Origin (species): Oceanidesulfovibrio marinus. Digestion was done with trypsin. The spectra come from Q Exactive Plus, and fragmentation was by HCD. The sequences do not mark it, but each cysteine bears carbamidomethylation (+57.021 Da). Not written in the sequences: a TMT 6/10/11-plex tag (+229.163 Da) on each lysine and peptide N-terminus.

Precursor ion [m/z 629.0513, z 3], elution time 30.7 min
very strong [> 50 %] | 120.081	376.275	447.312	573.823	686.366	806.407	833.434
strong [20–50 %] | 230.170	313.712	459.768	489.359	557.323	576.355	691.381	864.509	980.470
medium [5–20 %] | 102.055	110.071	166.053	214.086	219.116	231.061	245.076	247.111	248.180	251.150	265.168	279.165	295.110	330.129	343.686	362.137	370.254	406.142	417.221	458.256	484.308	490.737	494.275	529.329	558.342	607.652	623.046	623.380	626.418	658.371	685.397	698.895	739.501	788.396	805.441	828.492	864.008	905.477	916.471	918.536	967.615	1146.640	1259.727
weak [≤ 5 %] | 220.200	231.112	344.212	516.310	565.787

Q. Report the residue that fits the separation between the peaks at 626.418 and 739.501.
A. The step is 113.083; leucine or isoleucine (L/I) has residue mass 113.084 and matches it.

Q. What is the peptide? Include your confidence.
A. SKEDLDIHLK [0.99]

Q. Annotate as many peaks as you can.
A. 102.055 -> imm E, 110.071 -> imm H, 230.170 -> cleaved tag, 313.712 -> y3(2+), 370.254 -> y4(2+), 376.275 -> y1, 459.768 -> b4(2+), 484.308 -> y6(2+), 489.359 -> y2, 516.310 -> b5(2+), 573.823 -> b6(2+), 623.046 -> prec-H2O(3+), 623.380 -> prec-NH3(3+), 626.418 -> y3, 698.895 -> b8(2+), 739.501 -> y4, 918.536 -> b4, 967.615 -> y6, 1146.640 -> b6, 1259.727 -> b7
Likely co-fragmented peptide: NNVEFM(+15.99)VDDEAK (3+, m/z 628.99): 447.312 -> y2, 458.256 -> b2, 557.323 -> b3, 576.355 -> y3, 686.366 -> b4, 691.381 -> y4, 806.407 -> y5, 833.434 -> b5, 905.477 -> y6, 980.470 -> b6